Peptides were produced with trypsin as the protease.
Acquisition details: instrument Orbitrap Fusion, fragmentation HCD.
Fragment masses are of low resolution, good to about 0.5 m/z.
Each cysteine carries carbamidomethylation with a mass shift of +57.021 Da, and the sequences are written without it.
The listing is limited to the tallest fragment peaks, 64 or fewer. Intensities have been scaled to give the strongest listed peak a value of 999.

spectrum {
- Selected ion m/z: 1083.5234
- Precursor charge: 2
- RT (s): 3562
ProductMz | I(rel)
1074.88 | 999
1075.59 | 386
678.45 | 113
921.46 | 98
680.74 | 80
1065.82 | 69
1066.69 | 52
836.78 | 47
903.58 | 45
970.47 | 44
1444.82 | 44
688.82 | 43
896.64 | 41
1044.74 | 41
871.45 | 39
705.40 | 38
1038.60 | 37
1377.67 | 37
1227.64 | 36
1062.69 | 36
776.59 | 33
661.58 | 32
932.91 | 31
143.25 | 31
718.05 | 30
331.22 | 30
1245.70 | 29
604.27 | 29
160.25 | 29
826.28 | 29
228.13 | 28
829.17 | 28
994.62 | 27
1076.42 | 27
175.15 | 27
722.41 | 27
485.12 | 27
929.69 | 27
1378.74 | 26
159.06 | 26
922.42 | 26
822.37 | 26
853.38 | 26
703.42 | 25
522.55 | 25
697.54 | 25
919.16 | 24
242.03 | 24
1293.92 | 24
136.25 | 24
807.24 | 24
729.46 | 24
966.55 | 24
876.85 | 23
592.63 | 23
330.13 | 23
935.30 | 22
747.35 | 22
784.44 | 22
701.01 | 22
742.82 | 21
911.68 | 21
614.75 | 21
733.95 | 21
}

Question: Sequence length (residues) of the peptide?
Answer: Residue count: 19.

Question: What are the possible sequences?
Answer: QVFIGCPASVADQDAFERR (0.99)

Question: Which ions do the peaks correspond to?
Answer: 175.15 y1; 331.22 y2; 678.45 y5; 921.46 y7; 896.64 y16 2+; 228.13 b2; 705.40 b6; 1245.70 b12; 903.58 y7-H2O; 1444.82 y13-NH3; 784.44 b7-H2O; 1227.64 b12-H2O; 1074.88 parent-H2O 2+; 922.42 y7 isotope

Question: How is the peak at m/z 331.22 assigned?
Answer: At m/z 331.22: y2, corresponding to the last 2 residues (RR), charge 1+.